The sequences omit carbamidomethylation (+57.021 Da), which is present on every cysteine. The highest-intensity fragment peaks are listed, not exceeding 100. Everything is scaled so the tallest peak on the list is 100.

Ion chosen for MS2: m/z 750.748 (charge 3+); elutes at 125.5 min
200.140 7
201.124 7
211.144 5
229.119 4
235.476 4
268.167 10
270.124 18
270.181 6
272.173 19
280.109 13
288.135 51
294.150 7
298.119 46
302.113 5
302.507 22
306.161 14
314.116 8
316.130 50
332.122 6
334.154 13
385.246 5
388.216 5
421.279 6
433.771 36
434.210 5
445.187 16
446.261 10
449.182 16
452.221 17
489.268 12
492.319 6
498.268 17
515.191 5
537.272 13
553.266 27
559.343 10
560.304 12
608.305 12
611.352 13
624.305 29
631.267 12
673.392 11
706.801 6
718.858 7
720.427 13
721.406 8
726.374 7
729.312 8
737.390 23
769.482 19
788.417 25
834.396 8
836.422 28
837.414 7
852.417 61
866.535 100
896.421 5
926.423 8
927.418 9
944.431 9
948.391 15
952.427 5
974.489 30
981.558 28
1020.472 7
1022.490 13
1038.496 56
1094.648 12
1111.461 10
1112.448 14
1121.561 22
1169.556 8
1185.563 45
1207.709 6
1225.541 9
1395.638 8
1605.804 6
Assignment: GIVTENDNTVLLDPPLIALDK
Confidence: 90%
Elemental formula: C100H168N24O34
Explained intensity: 20%
Measured neutral mass: 2249.222 Da
Cleavage: one end was not made by the enzyme
Annotated peaks: 446.261 y4+ | 559.343 y5+ | 769.482 y7+ | 385.246 y7++ | 866.535 y8+ | 433.771 y8++ | 981.558 y9+ | 1094.648 y10+ | 270.181 b3+ | 944.431 b9+ | 926.423 b9-H2O+ | 421.279 internal-PPLI | 492.319 internal-PPLIA

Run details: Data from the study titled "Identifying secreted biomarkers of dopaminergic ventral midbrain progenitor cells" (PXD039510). organism=Homo sapiens. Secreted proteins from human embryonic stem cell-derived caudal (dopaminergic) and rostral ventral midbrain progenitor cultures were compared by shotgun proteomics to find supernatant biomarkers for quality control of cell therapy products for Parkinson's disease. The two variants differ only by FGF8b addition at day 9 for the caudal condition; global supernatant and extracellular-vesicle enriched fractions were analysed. Experimental condition: method: label-free LC-MS/MS, Q Exactive HF-X. Proteolytic enzyme: trypsin. Fragmentation = HCD.